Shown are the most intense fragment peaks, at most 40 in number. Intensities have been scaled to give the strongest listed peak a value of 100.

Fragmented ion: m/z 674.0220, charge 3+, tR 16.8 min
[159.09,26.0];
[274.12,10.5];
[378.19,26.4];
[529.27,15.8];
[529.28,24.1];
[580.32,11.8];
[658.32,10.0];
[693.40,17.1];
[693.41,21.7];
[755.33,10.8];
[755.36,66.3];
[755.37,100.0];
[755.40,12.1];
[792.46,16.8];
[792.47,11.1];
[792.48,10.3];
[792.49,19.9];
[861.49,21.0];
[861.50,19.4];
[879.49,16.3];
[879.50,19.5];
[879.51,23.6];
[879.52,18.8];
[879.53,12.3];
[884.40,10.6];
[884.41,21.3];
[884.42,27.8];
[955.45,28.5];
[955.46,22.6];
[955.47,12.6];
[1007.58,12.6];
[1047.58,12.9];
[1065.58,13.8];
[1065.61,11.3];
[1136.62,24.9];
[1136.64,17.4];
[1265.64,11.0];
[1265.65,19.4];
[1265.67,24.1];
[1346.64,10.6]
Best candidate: RPPATGLVSWAEPEQRPE
Confidence: 99%
Close rivals: none close
Mods: none
Molecular formula: C89H138N26O28
Mass error: +13.2 ppm
Explained intensity: 45%
Bonds covered: 9 of 17
From protein: Transmembrane protein C16orf54 (C16orf54, Q6UWD8)
Protein positions: 160-177
Species: Homo sapiens
Neutral mass: 2019.044 Da
Order not fixed by the main ion series: R1-G6, Q15-E18
Fragment matches:
* 755.37 = y6+
* 955.45 = y8+
* 378.19 = y6++
* 1136.62 = b11+
* 1265.67 = b12+
* 693.41 = b7+
* 884.41 = y7+
* 861.49 = b9-H2O+
* 879.50 = b9+
* 529.27 = y4+
* 1065.58 = b10+
* 1047.58 = b10-H2O+
* 580.32 = b6+
* 792.47 = b8+
* 274.12 = internal-SW
* 658.32 = y5+

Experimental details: Sample species: Homo sapiens. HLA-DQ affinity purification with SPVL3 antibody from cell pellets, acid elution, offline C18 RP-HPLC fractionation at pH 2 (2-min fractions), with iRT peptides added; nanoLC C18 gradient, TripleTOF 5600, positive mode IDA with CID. The peptides under study were measured in the absence of a protease digestion step. Spectra were acquired on TripleTOF 5600.